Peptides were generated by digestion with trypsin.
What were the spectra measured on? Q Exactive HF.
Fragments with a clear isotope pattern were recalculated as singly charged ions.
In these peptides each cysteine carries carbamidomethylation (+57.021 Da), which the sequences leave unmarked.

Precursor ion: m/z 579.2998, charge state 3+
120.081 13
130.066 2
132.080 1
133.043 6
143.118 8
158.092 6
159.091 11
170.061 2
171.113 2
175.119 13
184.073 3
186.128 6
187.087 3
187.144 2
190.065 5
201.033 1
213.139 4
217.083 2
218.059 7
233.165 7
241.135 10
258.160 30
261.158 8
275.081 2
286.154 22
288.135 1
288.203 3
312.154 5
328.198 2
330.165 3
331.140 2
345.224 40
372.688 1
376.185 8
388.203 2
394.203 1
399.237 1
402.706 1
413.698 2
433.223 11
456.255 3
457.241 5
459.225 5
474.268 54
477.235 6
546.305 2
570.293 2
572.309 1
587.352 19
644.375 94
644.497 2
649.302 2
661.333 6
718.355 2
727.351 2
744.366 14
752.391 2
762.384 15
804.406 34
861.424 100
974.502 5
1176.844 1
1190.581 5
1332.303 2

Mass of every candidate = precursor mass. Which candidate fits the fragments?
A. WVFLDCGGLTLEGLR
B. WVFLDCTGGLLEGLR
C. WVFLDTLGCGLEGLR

C (WVFLDTLGCGLEGLR). b and y ions matched to peaks: 10 for A, 10 for B and 16 for C.

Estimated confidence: 99%
Explained peaks: 861.424 y8; 644.375 y6; 474.268 y4; 345.224 y3; 804.406 y7; 258.160 a2; 286.154 b2; 587.352 y5; 762.384 b6; 744.366 b6-H2O; 175.119 y1; 120.081 imm(F); 159.091 imm(W); 433.223 b3; 376.185 internal-FLD; 261.158 internal-FL; 143.118 internal-LG-CO; 233.165 internal-FL-CO; 218.059 internal-GC; 661.333 b5; 477.235 internal-FLDT; 133.043 imm(C(cam)); 158.092 y1-NH3; 312.154 internal-LDT-H2O; 1190.581 y11; 457.241 y4-NH3; 190.065 internal-GC-CO; 974.502 y9; 456.255 y4-H2O; 330.165 internal-LDT; 288.203 y2; 171.113 internal-LG; 275.081 internal-GCG; 217.083 internal-DT; 328.198 y3-NH3; 546.305 b4; 402.706 y7++